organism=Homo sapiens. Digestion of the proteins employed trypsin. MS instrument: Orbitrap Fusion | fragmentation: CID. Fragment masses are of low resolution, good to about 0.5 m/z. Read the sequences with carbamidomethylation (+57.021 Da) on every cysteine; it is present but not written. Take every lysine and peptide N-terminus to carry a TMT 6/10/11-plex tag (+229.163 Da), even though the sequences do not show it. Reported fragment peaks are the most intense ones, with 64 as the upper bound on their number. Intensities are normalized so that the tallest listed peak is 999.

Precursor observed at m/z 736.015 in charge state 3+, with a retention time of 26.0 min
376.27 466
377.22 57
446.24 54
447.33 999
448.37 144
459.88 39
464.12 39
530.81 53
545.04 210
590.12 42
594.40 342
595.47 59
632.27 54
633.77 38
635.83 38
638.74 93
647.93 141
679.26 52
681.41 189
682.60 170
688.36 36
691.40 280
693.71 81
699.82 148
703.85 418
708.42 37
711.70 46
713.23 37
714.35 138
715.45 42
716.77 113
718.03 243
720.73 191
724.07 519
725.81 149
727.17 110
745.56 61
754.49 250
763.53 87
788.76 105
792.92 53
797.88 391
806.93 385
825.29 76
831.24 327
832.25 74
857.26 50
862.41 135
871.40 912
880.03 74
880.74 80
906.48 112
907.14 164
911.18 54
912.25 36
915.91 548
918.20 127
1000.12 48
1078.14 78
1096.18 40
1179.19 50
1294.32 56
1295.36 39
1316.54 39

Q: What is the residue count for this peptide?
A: It has 17 residues.

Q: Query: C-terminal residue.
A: That is lysine (K).

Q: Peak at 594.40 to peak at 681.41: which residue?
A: The gap amounts to 87.01; the matching residue is serine (S) at residue mass 87.03.

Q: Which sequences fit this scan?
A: {"DAESAQSCTDSSGSFAK": "99%"}

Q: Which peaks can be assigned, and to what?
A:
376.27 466 y1
377.22 57 y1 isotope
446.24 54 ?
447.33 999 y2
448.37 144 y2 isotope
459.88 39 ?
464.12 39 ?
530.81 53 b8-H2O++
545.04 210 ?
590.12 42 ?
594.40 342 y3
595.47 59 y3 isotope
632.27 54 b4
633.77 38 ?
635.83 38 y10-H2O++
638.74 93 b10-H2O++
647.93 141 b10++
679.26 52 ?
681.41 189 y4
682.60 170 ?
688.36 36 y11++
691.40 280 b11++
693.71 81 ?
699.82 148 ?
703.85 418 ?
708.42 37 ?
711.70 46 ?
713.23 37 ?
714.35 138 ?
715.45 42 ?
716.77 113 ?
718.03 243 ?
720.73 191 ?
724.07 519 ?
725.81 149 b12-H2O++
727.17 110 ?
745.56 61 ?
754.49 250 b13-H2O++
763.53 87 b13++
788.76 105 ?
792.92 53 ?
797.88 391 b14-H2O++
806.93 385 b14++
825.29 76 ?
831.24 327 y14++
832.25 74 ?
857.26 50 ?
862.41 135 ?
871.40 912 b15-H2O++
880.03 74 ?
880.74 80 ?
906.48 112 ?
907.14 164 b16-H2O++
911.18 54 ?
912.25 36 ?
915.91 548 b16++
918.20 127 ?
1000.12 48 ?
1078.14 78 ?
1096.18 40 ?
1179.19 50 ?
1294.32 56 ?
1295.36 39 ?
1316.54 39 ?